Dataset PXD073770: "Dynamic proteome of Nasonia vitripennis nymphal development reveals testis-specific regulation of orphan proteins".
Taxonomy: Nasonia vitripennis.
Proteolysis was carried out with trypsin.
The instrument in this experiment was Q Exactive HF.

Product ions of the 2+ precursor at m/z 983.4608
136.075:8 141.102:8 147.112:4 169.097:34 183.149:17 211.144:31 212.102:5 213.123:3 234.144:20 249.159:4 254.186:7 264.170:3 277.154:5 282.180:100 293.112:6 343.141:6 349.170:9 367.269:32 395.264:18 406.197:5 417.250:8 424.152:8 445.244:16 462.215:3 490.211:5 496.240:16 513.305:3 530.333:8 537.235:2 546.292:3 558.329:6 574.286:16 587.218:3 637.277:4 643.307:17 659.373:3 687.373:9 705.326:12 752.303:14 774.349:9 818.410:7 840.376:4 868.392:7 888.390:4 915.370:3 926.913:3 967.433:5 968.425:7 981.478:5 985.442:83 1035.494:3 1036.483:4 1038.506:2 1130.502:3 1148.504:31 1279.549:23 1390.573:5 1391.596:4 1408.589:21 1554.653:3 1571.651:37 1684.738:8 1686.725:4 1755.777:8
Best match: LPAIYEMYPNMFFDSK (99%)
Mods: none; Molecular formula: C93H132N18O25S2; Theoretical neutral mass: 1964.9052 Da; Precursor mass error: +0.9 ppm; Intensity explained: 93%; Bond coverage: 15 of 15; Protein: Uncharacterized protein (A0A7M7TCF4); Residues: 167-182; Organism: Nasonia vitripennis; Neutral mass: 1964.907 Da; Order not shown by the fragments: none
Peak identities: y1 +K = 147.112, y2 +S = 234.144, y3 +D = 349.170, y4 +F = 496.240, y5 +F = 643.307, y6 +M = 774.349, y7 +N = 888.390, y8 +P = 985.442, y9 +Y = 1148.504, y10 +M = 1279.549, y11 +E = 1408.589, y12 +Y = 1571.651, y13 +I = 1684.738, y14 +A = 1755.777, y15²⁺ +P = 926.913, b2 +LP = 211.144, b3 +A = 282.180, b4 +I = 395.264, b5 +Y = 558.329, b6 +E = 687.373, b7 +M = 818.410, b8 +Y = 981.478, y8-H2O = 967.433, y8-NH3 = 968.425, y9-H2O = 1130.502, y11-H2O = 1390.573, b3-H2O = 264.170, a2 = 183.149, a3 = 254.186, a4 = 367.269, a5 = 530.333, a6 = 659.373, int PA-CO = 141.102, int PA = 169.097, int PN = 212.102, int IY-CO = 249.159, int IY = 277.154, int YE = 293.112, int PNM = 343.141, int IYE = 406.197, int YEM = 424.152, int PAIY = 445.244, int PNMF = 490.211, int IYEM = 537.235, int PAIYE = 574.286, int YEMY = 587.218, int PNMFF = 637.277, int PAIYEM = 705.326, int PNMFFD = 752.303, imm Y = 136.075